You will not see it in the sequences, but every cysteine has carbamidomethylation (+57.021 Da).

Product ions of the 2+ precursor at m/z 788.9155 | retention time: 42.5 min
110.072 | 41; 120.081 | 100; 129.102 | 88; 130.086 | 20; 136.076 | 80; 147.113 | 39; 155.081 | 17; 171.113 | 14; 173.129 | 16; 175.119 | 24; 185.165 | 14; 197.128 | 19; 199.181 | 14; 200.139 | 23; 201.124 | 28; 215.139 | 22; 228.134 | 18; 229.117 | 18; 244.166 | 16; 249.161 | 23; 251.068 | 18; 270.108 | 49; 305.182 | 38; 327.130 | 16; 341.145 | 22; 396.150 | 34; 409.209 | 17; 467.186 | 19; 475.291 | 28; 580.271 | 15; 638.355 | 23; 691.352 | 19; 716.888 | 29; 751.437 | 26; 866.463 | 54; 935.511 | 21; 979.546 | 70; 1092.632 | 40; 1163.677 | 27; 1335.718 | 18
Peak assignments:
129.102	y1-H2O+
130.086	y1-NH3+
136.076	imm. Y
147.113	y1+
155.081	internal GP
171.113	internal GI
200.139	y2-H2O+
201.124	y2-NH3+
229.117	internal LD
270.108	internal PGD
305.182	y3+
327.130	internal GPGD
341.145	internal PGDA
396.150	b5-H2O+
467.186	b6-H2O+
475.291	y5+
580.271	b7-H2O+
638.355	y6+
716.888	y14++
751.437	y7+
866.463	y8+
979.546	y9+
1092.632	y10+
1163.677	y11+
1335.718	y13+
Candidates:
1. SGPGDALLDLYGISAK [confident]
Modified residues: none
Calculated mass: 1575.8144 Da
Bond coverage: 11 of 15
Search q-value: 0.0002

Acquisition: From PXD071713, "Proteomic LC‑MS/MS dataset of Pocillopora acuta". organism=Pocillopora acuta. Pools of 10 larvae extracted with TFA and neutralised with Tris, reduced (TCEP), alkylated (chloroacetamide), trypsin-digested and C18-desalted. NanoLC on CSH C18 with a 45 min gradient, Q Exactive HF, positive ESI, Top20 DDA. Experimental condition: material: whole larvae (pool of 10); time: planula larva. Enzyme: trypsin. The measurements used Q Exactive HF as the mass spectrometer and HCD for fragmentation.